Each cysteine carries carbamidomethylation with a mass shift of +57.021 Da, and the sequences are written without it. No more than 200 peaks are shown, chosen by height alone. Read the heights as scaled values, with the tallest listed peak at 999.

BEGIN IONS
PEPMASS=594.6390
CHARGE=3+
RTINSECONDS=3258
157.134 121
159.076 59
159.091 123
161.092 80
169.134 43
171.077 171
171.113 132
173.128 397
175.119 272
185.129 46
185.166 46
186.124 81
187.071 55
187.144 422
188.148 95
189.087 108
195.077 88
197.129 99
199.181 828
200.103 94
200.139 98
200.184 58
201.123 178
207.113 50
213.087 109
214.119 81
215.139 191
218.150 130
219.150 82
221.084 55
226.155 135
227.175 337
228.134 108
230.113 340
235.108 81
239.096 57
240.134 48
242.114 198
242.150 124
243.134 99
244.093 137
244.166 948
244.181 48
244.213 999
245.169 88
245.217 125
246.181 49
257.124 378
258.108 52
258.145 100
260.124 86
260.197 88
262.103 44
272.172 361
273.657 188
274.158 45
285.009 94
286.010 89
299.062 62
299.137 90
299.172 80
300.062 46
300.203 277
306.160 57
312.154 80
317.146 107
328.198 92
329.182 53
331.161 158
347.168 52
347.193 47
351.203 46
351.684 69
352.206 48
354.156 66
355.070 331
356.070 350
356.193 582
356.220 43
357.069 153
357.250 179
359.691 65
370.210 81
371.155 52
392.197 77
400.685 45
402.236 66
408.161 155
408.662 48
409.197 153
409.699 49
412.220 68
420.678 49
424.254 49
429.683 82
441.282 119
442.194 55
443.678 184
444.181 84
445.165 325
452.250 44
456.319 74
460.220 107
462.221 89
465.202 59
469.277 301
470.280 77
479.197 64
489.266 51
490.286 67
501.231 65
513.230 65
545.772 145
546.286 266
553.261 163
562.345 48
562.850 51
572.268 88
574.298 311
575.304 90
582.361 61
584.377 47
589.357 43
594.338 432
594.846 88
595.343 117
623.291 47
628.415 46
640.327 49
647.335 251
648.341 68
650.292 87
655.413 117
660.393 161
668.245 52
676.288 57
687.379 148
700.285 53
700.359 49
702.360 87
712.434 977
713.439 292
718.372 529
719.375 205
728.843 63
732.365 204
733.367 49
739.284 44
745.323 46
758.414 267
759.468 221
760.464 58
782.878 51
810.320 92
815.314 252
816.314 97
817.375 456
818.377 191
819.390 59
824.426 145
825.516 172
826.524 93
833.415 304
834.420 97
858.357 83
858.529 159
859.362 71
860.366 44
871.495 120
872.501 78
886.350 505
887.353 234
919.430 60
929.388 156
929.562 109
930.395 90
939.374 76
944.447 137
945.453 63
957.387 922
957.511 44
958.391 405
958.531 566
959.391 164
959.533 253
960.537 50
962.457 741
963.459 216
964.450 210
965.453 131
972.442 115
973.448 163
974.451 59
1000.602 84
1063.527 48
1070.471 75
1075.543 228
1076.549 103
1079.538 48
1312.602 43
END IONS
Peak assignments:
m/z 712.434: y7
m/z 244.166: y2
m/z 957.387: b9
m/z 356.193: internal-GAQV
m/z 886.350: b8
m/z 958.391: b9 13C
m/z 257.124: internal-GAQ
m/z 445.165: b3
m/z 713.439: y7 13C
m/z 815.314: b7
m/z 887.353: b8 13C
m/z 443.678: b8^2+
m/z 357.250: y3
m/z 825.516: y8
m/z 959.391: b9 13C2
m/z 929.388: a9
m/z 408.161: b7^2+
m/z 226.155: y2-18
m/z 242.150: internal-AIG
m/z 655.413: y6
m/z 816.314: b7 13C
m/z 826.524: y8 13C
m/z 930.395: a9 13C
m/z 245.169: y2 13C
m/z 444.181: b8^2+ 13C
m/z 858.357: a8
m/z 370.210: internal-IGAQ
m/z 299.172: internal-AQV
m/z 939.374: b9-18
m/z 1070.471: b10
m/z 456.319: y4
m/z 859.362: a8 13C
m/z 513.230: internal-PSADAA
m/z 479.197: b9^2+
m/z 442.194: internal-PSADA
m/z 700.285: b6
m/z 371.155: internal-PSAD
m/z 258.108: internal-ADA
m/z 408.662: b7^2+ 13C
m/z 584.377: y5
m/z 860.366: a8 13C2
Best candidate: FCHPSADAAIGAQVIPK 0.99
Calculated monoisotopic mass: 1780.8930 Da; Error: +1.2 ppm; Explained intensity: 28%; Bond coverage: 11 of 16; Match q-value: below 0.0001; Neutral mass: 1780.895 Da
Probable co-eluting peptide: STAAVVAVTEIK, charge 2, m/z 594.85; its peaks: b2 189.087, b3 260.124, y2 260.197, b4 331.161, y4 490.286, y5 589.357, y6 660.393, y8 858.529, y9 929.562, y10 1000.602

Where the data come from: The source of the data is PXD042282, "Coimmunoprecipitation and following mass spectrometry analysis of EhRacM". Biological source: Entamoeba histolytica HM-1:IMSS. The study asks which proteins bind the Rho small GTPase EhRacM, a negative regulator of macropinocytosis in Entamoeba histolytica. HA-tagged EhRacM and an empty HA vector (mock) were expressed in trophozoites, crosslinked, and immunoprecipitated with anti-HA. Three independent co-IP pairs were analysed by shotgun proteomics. Conditions of this sample: strain: HM-1:IMSS; material: trophozoites; genotype: HA-EhRacM overexpression; treatment: DSP crosslinking; medium: BIS medium; extract: anti-HA co-immunoprecipitation eluate. Digestion of the proteins employed trypsin. MS instrument: Orbitrap Fusion Lumos.